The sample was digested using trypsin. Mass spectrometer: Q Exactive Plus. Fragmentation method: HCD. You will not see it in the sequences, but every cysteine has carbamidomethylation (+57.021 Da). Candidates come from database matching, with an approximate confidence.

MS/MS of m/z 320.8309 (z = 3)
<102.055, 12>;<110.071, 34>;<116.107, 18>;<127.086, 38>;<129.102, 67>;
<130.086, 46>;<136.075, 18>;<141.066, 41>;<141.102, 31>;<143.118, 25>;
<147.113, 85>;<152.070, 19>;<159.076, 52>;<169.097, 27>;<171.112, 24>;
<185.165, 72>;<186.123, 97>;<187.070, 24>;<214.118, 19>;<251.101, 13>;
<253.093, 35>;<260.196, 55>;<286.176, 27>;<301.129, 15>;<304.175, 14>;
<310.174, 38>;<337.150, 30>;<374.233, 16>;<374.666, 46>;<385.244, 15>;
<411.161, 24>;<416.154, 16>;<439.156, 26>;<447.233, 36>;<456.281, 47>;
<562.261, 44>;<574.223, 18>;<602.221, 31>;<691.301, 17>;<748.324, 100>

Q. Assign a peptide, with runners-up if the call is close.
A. VLGEDHYK (confidence 99%)

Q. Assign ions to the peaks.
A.
mz,ion
147.113,y1
310.174,y2
447.233,y3
562.261,y4
691.301,y5
748.324,y6
374.666,y6++
129.102,y1-H2O
130.086,y1-NH3
337.150,y5-H2O++
185.165,a2
143.118,int(LG-CO)
159.076,int(GE-CO)
171.112,int(LG)
187.070,int(GE)
253.093,int(DH)
301.129,int(HY)
416.154,int(DHY)
439.156,int(GEDH)
102.055,imm E
110.071,imm H
136.075,imm Y